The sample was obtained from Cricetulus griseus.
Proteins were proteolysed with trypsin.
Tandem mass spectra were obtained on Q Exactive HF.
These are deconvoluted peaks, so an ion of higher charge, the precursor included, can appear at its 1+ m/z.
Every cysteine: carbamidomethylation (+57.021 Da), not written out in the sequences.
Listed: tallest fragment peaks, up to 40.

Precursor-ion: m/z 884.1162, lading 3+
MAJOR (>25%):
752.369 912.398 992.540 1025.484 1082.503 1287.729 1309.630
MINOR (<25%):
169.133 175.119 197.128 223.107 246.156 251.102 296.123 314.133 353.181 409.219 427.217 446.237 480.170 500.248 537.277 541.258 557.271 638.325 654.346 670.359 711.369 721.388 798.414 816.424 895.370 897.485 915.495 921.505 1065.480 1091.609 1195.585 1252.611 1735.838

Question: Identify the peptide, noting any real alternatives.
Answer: ELGAFGLQVPSELGGLGLCNTQYAR - very high, 99%

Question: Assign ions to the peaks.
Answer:
169.133 internal VP-CO
175.119 y1
197.128 internal VP
246.156 y2
296.123 internal PSE-H2O
314.133 internal PSE
353.181 b4-H2O
409.219 y3
427.217 internal PSEL
446.237 internal FGLQ
500.248 b5-H2O
537.277 y4
541.258 internal PSELGG
557.271 b6-H2O
638.325 y5
670.359 b7-H2O
752.369 y6
798.414 b8-H2O
816.424 b8
895.370 y7-NH3
897.485 b9-H2O
912.398 y7
915.495 b9
1025.484 y8
1065.480 y9-NH3
1082.503 y9
1195.585 y10
1252.611 y11
1309.630 y12
1735.838 y16

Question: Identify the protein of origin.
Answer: Very long-chain specific acyl-CoA dehydrogenase, mitochondrial (Acadvl, G3GYA2), residues 135 to 159.

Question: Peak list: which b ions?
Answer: b8 and b9.

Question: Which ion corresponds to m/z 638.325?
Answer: Peak m/z 638.325 -> y5: the last 5 residues (TQYAR), charge 1+.